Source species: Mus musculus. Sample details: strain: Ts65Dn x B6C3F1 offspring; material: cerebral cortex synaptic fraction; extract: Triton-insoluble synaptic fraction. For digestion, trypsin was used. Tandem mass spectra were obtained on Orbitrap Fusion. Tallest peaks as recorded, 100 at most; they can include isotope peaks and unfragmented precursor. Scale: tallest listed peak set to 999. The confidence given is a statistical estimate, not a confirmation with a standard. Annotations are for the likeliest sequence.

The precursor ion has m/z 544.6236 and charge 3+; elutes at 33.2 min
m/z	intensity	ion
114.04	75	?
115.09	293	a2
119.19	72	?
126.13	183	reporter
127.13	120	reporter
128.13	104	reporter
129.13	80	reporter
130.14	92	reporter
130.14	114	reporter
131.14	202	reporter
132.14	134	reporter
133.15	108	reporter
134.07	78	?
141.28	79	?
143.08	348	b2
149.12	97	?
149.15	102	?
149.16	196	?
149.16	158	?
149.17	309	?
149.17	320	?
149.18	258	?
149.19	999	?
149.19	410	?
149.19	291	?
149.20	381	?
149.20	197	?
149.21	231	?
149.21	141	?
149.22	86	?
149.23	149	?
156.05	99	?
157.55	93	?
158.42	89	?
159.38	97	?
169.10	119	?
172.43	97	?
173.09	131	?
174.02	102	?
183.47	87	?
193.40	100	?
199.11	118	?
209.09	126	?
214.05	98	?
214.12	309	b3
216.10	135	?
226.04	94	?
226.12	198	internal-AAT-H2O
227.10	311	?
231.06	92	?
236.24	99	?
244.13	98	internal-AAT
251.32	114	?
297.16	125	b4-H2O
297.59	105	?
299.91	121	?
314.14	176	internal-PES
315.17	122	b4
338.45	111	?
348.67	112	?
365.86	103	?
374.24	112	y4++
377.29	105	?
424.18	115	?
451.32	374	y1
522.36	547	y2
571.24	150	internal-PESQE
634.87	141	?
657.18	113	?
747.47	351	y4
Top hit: AAATPESQEPQAK(tmtpro)
Probability correct: 99%
Chemical formula: C63[13C]7H115N17[15N]2O25
Monoisotopic mass: 1630.8487 Da
Error: +0.2 ppm
Bonds covered: 6 of 12
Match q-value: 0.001
From protein: MARCKS-related protein (Marcksl1, P28667)
Location: 145-157
Measured neutral mass: 1630.849 Da
Order not shown by the fragments: P5-E9, P10-Q11